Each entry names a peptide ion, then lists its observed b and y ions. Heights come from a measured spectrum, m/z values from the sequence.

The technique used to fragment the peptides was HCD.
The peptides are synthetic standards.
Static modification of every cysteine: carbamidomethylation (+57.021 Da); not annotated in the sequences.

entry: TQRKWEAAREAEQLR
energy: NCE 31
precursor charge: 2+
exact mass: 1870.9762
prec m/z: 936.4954
m/z | 相対強度 [%] | 帰属
:--- | :--- | :---
175.119 | 95 | y1
230.114 | 17 | b2
386.215 | 53 | b3
416.262 | 100 | y3
514.310 | 34 | b4
616.341 | 75 | y5
728.868 | 36 | b12++
743.892 | 23 | y12++
745.384 | 27 | y6
792.898 | 29 | b13++
821.942 | 29 | y13++
829.432 | 64 | b6
849.440 | 49 | b14++
1043.559 | 56 | y9
1127.607 | 38 | b9
1456.729 | 23 | b12

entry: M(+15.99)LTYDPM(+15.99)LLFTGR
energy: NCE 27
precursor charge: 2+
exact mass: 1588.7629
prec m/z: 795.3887
m/z | 相対強度 [%] | 帰属
:--- | :--- | :---
175.119 | 6 | y1
232.140 | 9 | y2
261.127 | 78 | b2
333.188 | 21 | y3
362.174 | 34 | b3
475.760 | 27 | y8++
480.257 | 36 | y4
525.238 | 3 | b4
533.273 | 3 | y9++
593.341 | 19 | y5
640.265 | 19 | b5
665.329 | 3 | y11++
706.425 | 8 | y6
853.460 | 3 | y7
950.513 | 100 | y8
997.437 | 3 | b8
1065.540 | 39 | y9
1110.521 | 5 | b9
1228.603 | 50 | y10
1257.589 | 3 | b10
1329.651 | 56 | y11
1442.735 | 3 | y12

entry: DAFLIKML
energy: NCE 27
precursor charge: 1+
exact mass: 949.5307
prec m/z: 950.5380
m/z | 相対強度 [%] | 帰属
:--- | :--- | :---
334.140 | 78 | b3
391.237 | 44 | y3
447.224 | 100 | b4
504.321 | 15 | y4
560.308 | 26 | b5
617.405 | 7 | y5
819.443 | 49 | b7